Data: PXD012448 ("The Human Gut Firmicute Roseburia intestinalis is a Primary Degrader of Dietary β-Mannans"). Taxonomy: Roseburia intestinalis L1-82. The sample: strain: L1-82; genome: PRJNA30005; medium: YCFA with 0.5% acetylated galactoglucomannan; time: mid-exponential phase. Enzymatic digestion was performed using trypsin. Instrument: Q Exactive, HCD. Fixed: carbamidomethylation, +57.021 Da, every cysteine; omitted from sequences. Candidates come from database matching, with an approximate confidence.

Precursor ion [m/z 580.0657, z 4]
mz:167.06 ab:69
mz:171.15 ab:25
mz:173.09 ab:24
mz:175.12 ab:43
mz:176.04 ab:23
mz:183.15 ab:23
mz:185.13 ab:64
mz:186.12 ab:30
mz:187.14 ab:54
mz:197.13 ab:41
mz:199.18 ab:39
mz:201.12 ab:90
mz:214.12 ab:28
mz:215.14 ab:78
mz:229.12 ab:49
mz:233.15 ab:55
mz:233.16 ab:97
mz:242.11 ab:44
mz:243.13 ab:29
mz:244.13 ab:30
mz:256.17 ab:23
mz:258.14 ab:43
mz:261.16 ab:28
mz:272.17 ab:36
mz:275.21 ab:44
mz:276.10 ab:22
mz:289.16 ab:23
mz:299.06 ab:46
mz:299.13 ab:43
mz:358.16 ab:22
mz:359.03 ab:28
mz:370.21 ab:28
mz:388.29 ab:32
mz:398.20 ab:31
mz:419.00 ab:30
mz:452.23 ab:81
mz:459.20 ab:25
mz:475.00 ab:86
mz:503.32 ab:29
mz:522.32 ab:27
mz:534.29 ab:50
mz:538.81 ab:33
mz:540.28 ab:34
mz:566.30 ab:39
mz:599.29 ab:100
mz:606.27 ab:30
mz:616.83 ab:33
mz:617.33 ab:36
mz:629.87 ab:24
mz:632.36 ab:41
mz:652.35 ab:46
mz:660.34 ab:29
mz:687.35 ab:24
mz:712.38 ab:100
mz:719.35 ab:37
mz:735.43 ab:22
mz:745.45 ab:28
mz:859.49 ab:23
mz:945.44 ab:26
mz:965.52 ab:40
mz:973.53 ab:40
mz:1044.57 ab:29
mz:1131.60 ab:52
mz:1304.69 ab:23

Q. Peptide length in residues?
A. A total of 23 residues.

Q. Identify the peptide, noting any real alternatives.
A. ITFPGSGVAAIATSANNLEDIKK, confident

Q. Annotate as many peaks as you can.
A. 187.14 -> a2; 197.13 -> b2-H2O; 215.14 -> b2; 242.11 -> internal PGS; 244.13 -> internal SGV; 256.17 -> internal AAI; 275.21 -> y2; 299.13 -> internal PGSG; 358.16 -> internal LED; 388.29 -> y3; 398.20 -> internal PGSGV; 503.32 -> y4; 566.30 -> y10++; 616.83 -> y11++; 617.33 -> y11++ isotope; 632.36 -> y5; 652.35 -> y12++; 660.34 -> b7; 745.45 -> y6; 859.49 -> y7; 973.53 -> y8; 1044.57 -> y9; 1131.60 -> y10